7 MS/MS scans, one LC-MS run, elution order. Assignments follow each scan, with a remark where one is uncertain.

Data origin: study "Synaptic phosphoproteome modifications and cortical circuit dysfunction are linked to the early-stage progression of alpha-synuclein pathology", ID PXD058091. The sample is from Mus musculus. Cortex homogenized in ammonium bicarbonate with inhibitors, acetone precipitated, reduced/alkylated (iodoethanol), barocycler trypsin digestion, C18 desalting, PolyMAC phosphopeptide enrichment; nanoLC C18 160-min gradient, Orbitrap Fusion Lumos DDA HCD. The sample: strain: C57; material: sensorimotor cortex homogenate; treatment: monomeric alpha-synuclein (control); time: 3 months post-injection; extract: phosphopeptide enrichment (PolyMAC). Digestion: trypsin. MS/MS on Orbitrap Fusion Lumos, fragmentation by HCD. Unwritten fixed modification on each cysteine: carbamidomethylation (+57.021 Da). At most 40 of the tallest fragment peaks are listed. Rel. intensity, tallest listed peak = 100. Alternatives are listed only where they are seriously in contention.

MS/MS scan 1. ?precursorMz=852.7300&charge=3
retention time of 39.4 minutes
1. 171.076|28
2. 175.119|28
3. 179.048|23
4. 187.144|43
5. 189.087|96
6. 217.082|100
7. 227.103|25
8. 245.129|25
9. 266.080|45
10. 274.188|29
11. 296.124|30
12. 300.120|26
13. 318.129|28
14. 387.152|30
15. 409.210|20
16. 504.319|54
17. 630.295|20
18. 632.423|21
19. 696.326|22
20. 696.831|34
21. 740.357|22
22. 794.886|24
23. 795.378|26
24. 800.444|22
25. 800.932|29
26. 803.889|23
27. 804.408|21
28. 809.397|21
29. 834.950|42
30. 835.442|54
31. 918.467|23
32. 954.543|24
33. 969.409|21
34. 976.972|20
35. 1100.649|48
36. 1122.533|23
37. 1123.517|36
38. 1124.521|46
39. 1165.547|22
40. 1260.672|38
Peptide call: SETSSNPSS[+79.9663]PEICPNKEKPFIK - 0.80; SETSSNPS[+79.9663]SPEICPNKEKPFIK - 0.05
These differ only in where the modification sits.
Source protein: Rap1 GTPase-activating protein 2 (Rap1gap2, Q5SVL6)
Peak annotations for the first candidate: 189.09 -> a2, 217.08 -> b2, 300.12 -> b3-H2O, 318.13 -> b3, 387.15 -> b4-H2O, 504.32 -> y4, 632.42 -> y5, 800.44 -> y13 2+, 834.95 -> y14-H3PO4 2+, 1100.65 -> y9, 1260.67 -> y10

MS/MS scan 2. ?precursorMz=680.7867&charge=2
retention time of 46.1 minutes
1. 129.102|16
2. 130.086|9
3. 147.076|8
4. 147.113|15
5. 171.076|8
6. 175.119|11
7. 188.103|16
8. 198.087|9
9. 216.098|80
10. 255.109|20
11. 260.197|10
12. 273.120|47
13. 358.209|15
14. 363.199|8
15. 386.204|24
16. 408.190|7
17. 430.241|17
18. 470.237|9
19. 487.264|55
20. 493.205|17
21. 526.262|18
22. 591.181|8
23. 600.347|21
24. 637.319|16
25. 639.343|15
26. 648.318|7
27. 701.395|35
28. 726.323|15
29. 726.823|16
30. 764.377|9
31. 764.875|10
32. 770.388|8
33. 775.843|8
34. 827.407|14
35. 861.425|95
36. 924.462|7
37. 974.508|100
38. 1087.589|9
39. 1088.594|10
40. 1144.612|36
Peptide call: [-17.0265]-QTGS[+79.9663]PGMIYSTR - 0.85
Modifications: cyclisation to pyroglutamate on the N-terminus and phosphorylation on S4; Intensity explained: 12%; Source protein: Voltage-gated potassium channel subunit beta-2 (Kcnab2, P62482)
Peak annotations: 175.12 -> y1, 363.20 -> y3, 493.21 -> b6-H3PO4, 526.26 -> y4, 591.18 -> b6, 639.34 -> y5, 770.39 -> y6, 827.41 -> y7, 924.46 -> y8
Probable second peptide in the scan: NTGIICTIGPASR (2+, m/z 680.36): 216.10 -> b2, 273.12 -> b3, 386.20 -> b4, 430.24 -> y4, 487.26 -> y5, 600.35 -> y6, 701.40 -> y7, 861.43 -> y8, 974.51 -> y9, 1087.59 -> y10, 1144.61 -> y11

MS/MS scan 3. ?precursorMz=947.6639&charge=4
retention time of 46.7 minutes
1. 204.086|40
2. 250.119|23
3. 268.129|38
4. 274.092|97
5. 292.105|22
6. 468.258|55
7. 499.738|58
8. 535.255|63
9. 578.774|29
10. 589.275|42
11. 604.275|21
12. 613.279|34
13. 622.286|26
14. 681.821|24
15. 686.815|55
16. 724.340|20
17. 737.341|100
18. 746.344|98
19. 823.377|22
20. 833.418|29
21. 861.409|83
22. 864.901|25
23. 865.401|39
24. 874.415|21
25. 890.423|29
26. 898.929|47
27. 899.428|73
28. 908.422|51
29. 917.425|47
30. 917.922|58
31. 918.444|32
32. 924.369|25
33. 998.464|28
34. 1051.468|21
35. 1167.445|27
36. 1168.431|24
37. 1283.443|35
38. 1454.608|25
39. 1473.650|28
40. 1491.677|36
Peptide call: SRGEGSSSLHASSFTPGTSPTSVSSLDEDSDSS[+79.9663]PSHK - 0.60; SRGEGSSSLHASSFTPGTSPTSVSSLDEDSDS[+79.9663]SPSHK - 0.15; SRGEGSSSLHASSFTPGTSPTSVSSLDEDS[+79.9663]DSSPSHK - 0.10
These differ only in where the modification sits.
Peak annotations for the first candidate: 468.26 -> y4, 499.74 -> b10 2+, 535.26 -> b11 2+, 578.77 -> b12 2+, 613.28 -> b13-H2O 2+, 622.29 -> b13 2+, 686.82 -> b14-H2O 2+, 737.34 -> b15-H2O 2+, 746.34 -> b15 2+, 823.38 -> b17 2+, 833.42 -> a9, 861.41 -> b9, 864.90 -> b18-H2O 2+, 865.40 -> b18-NH3 2+, 908.42 -> b19-H2O 2+, 917.43 -> b19 2+, 917.92 -> b19 2+ isotope, 998.46 -> b10, 1051.47 -> b22-NH3 2+, 1168.43 -> y10, 1283.44 -> y11, 1491.68 -> b15

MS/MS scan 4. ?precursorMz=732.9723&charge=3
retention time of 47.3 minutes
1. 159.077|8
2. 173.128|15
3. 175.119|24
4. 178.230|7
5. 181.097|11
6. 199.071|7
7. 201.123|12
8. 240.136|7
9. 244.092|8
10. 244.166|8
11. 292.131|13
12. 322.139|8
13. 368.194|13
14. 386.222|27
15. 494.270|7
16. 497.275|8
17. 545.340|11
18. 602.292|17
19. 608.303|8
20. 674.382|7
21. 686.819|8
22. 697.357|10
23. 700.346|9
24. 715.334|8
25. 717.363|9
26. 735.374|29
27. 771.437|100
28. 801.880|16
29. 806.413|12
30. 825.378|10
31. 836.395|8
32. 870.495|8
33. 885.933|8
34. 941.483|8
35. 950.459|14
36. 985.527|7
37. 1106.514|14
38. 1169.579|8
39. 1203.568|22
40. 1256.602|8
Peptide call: SAYQDYDSDS[+79.9663]DVPEELKR - 0.75; SAYQDYDS[+79.9663]DSDVPEELKR - 0.20
These differ only in where the modification sits.
Source protein: Syndetin (Vps50, Q8CI71)
Peak annotations for the first candidate: 159.08 -> b2, 175.12 -> y1, 244.09 -> QD internal, 292.13 -> YQ internal, 322.14 -> b3, 386.22 -> y6 2+, 545.34 -> y4, 674.38 -> y5, 771.44 -> y6, 825.38 -> y14-H3PO4 2+, 870.50 -> y7, 985.53 -> y8, 1169.58 -> y10-H3PO4, 1256.60 -> y11-H3PO4

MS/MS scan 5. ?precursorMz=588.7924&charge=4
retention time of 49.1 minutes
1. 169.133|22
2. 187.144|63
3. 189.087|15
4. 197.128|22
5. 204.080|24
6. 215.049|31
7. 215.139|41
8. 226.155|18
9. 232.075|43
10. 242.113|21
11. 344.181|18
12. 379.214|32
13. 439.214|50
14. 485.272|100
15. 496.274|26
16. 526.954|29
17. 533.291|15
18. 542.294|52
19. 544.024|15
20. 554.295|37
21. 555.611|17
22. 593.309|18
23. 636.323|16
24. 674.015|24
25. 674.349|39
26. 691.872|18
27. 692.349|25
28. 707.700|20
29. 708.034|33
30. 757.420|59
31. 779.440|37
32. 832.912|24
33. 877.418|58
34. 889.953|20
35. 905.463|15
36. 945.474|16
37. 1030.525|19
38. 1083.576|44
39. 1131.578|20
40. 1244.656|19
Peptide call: ACTLELGPHQSPALPKS[+79.9663]PPGSK - 0.90
Modifications: phosphorylation on S17; Intensity explained: 49%; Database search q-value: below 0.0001; Source protein: FERM, ARHGEF and pleckstrin domain-containing protein 1 (Farp1, F8VPU2)
Peak annotations: 204.08 -> a2, 232.08 -> b2, 242.11 -> PGS internal, 344.18 -> TLE internal, 439.21 -> y8 2+, 485.27 -> y5, 554.30 -> y6-H3PO4, 555.61 -> y16 3+, 593.31 -> y17 3+, 636.32 -> y18 3+, 674.02 -> y19 3+, 674.35 -> y19 3+ isotope, 707.70 -> y20 3+, 708.03 -> y20 3+ isotope, 779.44 -> y8-H3PO4, 832.91 -> y16 2+, 877.42 -> y8, 945.47 -> y18-NH3 2+

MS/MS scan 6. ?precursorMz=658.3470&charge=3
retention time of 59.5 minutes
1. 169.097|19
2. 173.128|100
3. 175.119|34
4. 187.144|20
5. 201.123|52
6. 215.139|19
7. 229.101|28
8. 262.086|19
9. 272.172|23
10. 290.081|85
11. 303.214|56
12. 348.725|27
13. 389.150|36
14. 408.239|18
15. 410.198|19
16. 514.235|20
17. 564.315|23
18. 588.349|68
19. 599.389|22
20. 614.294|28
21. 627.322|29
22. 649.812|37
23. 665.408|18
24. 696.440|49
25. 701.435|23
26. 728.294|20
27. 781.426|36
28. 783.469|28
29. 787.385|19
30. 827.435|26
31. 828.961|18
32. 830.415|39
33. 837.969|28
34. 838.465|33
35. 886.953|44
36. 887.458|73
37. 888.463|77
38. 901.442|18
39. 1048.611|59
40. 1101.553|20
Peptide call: SLISNRSS[+79.9663]PPASPTIIPR - 0.75; SLISNRS[+79.9663]SPPASPTIIPR - 0.10
These differ only in where the modification sits.
Source protein: Mitogen-activated protein kinase kinase kinase 9 (Map3k9, Q3U1V8)
Peak annotations for the first candidate: 169.10 -> PA internal, 173.13 -> a2, 175.12 -> y1, 187.14 -> TI-CO internal, 201.12 -> b2, 215.14 -> TI internal, 272.17 -> y2, 348.73 -> y6 2+, 599.39 -> y5, 696.44 -> y6, 781.43 -> y15-H3PO4 2+, 783.47 -> y7, 827.44 -> b8-H3PO4, 830.42 -> y15 2+, 837.97 -> y16-H3PO4 2+, 838.47 -> y16-H3PO4 2+ isotope, 886.95 -> y16 2+, 887.46 -> y16 2+ isotope, 1048.61 -> y10

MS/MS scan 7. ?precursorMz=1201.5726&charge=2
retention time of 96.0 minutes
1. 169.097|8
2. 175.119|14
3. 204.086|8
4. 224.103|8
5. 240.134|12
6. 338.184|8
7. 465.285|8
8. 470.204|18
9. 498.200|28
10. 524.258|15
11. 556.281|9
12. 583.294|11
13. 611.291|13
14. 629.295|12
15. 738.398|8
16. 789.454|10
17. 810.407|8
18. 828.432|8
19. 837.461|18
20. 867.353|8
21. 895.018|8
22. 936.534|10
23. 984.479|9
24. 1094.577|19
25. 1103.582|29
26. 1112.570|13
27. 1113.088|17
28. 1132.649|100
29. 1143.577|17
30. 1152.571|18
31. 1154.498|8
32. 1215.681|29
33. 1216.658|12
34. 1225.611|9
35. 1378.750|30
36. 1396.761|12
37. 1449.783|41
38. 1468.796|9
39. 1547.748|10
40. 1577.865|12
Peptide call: EYGS[+79.9663]PLKAYT[+79.9663]PVVVTLWYR - 0.99
Modifications: phosphorylation on S4 and phosphorylation on T10; Intensity explained: 53%; Source protein: Cyclin-dependent kinase 11B (Cdk11b, P24788)
Peak annotations: 175.12 -> y1, 338.18 -> y2, 524.26 -> y3, 629.30 -> b6-H3PO4, 738.40 -> y5, 789.45 -> y13-H3PO4 2+, 828.43 -> b8-H3PO4, 837.46 -> y6, 936.53 -> y7, 1132.65 -> y9, 1152.57 -> p-H3PO4 2+, 1215.68 -> y10-H3PO4, 1378.75 -> y11-H3PO4, 1449.78 -> y12-H3PO4, 1547.75 -> y12, 1577.87 -> y13-H3PO4